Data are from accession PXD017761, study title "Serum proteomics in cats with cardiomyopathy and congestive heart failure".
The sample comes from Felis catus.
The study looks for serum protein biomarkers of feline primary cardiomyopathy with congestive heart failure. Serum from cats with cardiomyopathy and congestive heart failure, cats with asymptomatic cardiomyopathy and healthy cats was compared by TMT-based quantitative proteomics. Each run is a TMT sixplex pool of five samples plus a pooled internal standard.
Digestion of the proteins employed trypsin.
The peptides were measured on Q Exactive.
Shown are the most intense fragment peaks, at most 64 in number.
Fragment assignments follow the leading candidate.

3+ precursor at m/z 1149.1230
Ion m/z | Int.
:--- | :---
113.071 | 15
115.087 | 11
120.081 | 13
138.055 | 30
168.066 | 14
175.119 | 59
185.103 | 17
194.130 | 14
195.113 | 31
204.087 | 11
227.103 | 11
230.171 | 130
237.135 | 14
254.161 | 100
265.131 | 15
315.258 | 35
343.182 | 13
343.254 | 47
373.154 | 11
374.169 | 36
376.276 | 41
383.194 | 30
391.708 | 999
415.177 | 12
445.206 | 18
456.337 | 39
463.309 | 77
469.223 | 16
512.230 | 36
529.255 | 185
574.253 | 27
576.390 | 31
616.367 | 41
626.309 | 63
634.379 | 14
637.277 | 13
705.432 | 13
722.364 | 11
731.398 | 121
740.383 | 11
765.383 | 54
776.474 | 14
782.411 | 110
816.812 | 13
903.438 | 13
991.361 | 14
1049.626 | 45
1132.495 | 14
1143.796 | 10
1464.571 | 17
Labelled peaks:
  175.119 y1 +R
  529.255 y4 +PPC(cam)
  265.131 y4^2
  343.182 y5^2 +R
  782.411 y6 +P
  391.708 y6^2
  637.277 y10^2
  816.812 y13^2 +EDD
  343.254 b1 +(tmt)-L
  456.337 b2 +L
  616.367 b3 +C(cam)
  731.398 b4 +N(deam)
  903.438 b6 +GD
  415.177 y3-17
  512.230 y4-17
  765.383 y6-17
  383.194 y6-17^2
  315.258 a1
  195.113 int. PP
  254.161 int. PR
  120.081 immonium F
  230.171 whole tag
Call: (tmt)-LLC(cam)N(deam)GDNDC(cam)GDFSDEDDC(cam)ESDPRPPC(cam)R (99%)
Mods: a TMT 6/10/11-plex tag on the N-terminus, carbamidomethylation on C3, deamidation on N4, carbamidomethylation on C9, carbamidomethylation on C18 and carbamidomethylation on C26 | Chemical formula: C132[13C]4H206N39[15N]O57S4 | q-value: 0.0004 | From protein: Complement component C9 (C9, A0ABI8A5A3) | Residues: 117-143 | Species: Felis catus